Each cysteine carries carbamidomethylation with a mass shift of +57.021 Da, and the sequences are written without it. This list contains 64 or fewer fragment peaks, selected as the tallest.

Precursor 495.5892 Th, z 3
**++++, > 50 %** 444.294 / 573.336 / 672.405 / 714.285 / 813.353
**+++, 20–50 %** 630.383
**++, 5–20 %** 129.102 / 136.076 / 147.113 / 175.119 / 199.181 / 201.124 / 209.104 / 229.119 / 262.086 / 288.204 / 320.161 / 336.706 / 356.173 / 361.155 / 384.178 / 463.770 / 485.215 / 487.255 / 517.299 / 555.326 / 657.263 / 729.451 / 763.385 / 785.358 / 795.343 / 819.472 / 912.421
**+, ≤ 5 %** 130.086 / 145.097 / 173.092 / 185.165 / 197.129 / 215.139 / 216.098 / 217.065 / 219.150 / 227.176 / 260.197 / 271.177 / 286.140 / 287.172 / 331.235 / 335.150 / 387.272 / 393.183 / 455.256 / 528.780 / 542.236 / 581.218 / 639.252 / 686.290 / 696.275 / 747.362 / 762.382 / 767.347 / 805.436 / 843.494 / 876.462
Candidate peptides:
#1 AHFEGDGVVEGVIR (99%)
Mass error: +2.6 ppm
Matched intensity: 72%
Bonds covered: 12 of 13
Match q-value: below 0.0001
Measured neutral mass: 1483.746 Da
Stretches of unproven order: A1-H2
Peak annotations:
175.119 y1
201.124 internal VE-CO
209.104 b2
229.119 internal VE
271.177 y2-NH3
286.140 internal VEG
287.172 y5²⁺
288.204 y2
336.706 y6²⁺
356.173 b3
387.272 y3
444.294 y4
485.215 b4
542.236 b5
555.326 y5-H2O
573.336 y5
639.252 b6-H2O
657.263 b6
672.405 y6
686.290 a7
696.275 b7-H2O
714.285 b7
785.358 a8
795.343 b8-H2O
813.353 b8
912.421 b9

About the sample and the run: This one is from Cricetulus griseus. Sample conditions: strain: CHO-K1GS (non-antibody producing); material: cell pellet; medium: CD FortiCHO with 4 mM L-glutamine; treatment: cycloheximide before harvest; dose: 100 µg/ml for 5 min; time: 96 h (exponential phase). Enzyme used for proteolysis: trypsin. Fragmentation by HCD; spectra measured on Orbitrap Eclipse.